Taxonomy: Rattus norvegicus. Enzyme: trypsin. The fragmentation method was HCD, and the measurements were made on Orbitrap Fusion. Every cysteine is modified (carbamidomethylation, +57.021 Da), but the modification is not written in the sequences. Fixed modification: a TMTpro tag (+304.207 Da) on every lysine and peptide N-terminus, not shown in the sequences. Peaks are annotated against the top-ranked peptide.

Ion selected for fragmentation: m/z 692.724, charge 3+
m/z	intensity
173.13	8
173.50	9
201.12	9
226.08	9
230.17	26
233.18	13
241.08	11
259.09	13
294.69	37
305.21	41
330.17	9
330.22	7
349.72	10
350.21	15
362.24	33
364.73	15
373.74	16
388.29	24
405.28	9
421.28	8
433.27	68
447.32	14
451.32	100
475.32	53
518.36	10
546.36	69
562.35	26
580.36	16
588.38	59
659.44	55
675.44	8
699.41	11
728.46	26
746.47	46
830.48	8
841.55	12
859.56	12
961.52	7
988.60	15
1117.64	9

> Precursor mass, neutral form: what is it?
2075.150 Da, the result of (m/z minus 1.00728) times 3.

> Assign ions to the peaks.
y1+ +K at 451.32 | y2+ +H at 588.38 | y2++ at 294.69 | y4+ +NQ at 830.48 | b1+ +Q at 433.27 | b2+ +L at 546.36 | b3+ +I at 659.44 | b4+ +S at 746.47 | b5+ +L at 859.56 | b6+ +E at 988.60 | b7+ +E at 1117.64 | y3-NH3+ at 699.41 | y3-NH3++ at 350.21 | b4-H2O+ at 728.46 | b5-H2O+ at 841.55 | a1+ at 405.28 | a2+ at 518.36 | internal-IS-CO at 173.13 | internal-IS at 201.12 | internal-EE-H2O at 241.08 | internal-EE at 259.09 | internal-SLE at 330.17 | whole tag at 305.21

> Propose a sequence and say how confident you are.
QLISLEEENQHK (99%)

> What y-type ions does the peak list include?
y1, y2 and y4.